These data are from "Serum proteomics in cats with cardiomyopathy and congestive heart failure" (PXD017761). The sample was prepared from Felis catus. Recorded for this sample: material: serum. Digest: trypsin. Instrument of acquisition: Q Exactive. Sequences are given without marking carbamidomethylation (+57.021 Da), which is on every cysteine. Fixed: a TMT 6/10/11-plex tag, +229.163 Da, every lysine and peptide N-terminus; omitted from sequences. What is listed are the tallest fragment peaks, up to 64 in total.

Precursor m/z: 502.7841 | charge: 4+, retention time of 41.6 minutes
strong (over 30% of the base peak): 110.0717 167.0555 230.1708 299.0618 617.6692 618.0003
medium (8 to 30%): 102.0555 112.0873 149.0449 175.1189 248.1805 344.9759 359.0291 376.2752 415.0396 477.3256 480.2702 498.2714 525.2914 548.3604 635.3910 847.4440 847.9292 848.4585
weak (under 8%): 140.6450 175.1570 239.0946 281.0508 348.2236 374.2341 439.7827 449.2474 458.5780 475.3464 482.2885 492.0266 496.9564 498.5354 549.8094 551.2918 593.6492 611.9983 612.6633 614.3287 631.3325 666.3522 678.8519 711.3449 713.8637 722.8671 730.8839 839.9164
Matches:
#1 KCPDREESATK | 99%
Formula: C76[13C]12H149N20[15N]3O27S
Intensity explained: 32%
Cleavages seen: 7 of 10
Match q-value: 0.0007
Source protein: Plasminogen (PLG, A0ABI7ZLQ3)
Protein positions: 455-465
Species: Felis catus
What each peak is:
ion	m/z
y1	376.2752
y2	477.3256
y3	548.3604
y4	635.3910
y7 2+	525.2914
y9 2+	631.3325
y10 2+	711.3449
b2 2+	374.2341
b4 2+	480.2702
b7 3+	458.5780
b8 2+	730.8839
b5-NH3 2+	549.8094
b6-NH3 2+	614.3287
b7-NH3 2+	678.8519
precursor-H2O 4+	498.2714
immonium E	102.0555
immonium R-NH3	112.0873
intact tag	230.1708